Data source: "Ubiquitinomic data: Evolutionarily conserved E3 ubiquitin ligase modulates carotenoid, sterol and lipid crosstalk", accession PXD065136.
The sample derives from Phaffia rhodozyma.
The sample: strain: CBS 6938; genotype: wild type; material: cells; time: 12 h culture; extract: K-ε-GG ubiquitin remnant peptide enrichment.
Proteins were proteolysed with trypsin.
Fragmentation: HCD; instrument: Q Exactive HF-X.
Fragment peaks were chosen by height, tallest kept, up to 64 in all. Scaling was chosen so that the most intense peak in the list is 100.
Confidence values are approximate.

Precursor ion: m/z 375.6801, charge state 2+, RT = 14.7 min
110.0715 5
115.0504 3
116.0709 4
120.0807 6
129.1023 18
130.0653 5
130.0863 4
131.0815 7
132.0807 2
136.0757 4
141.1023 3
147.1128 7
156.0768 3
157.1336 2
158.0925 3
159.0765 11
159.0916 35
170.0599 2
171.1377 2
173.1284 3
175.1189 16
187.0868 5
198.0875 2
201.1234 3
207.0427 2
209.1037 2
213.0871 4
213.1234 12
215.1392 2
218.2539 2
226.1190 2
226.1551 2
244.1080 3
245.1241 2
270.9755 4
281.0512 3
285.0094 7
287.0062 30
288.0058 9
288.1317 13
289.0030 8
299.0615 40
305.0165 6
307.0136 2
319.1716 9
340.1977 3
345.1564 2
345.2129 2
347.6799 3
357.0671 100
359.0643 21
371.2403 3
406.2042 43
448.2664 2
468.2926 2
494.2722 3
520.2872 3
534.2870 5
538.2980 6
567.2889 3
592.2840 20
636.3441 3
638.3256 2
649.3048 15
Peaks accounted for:
y1	175.1189
y3	319.1716
y4	406.2042
y5	592.2840
y6	649.3048
b2	159.0765
b3	345.1564
y1-NH3	158.0925
y2-NH3	245.1241
y5-NH3++	288.1317
a2	131.0815
W immonium	159.0916
Shortlist:
#1 TGWSGSR [0.98]
Mods: none; Formula: C31H47N11O11; Intensity explained: 31%; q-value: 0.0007; Protein match: Uncharacterized protein (A0A0F7SLB4); Position in protein: 109-115; Species: Phaffia rhodozyma; Neutral mass: 749.346 Da; Order taken from the database: G5-S6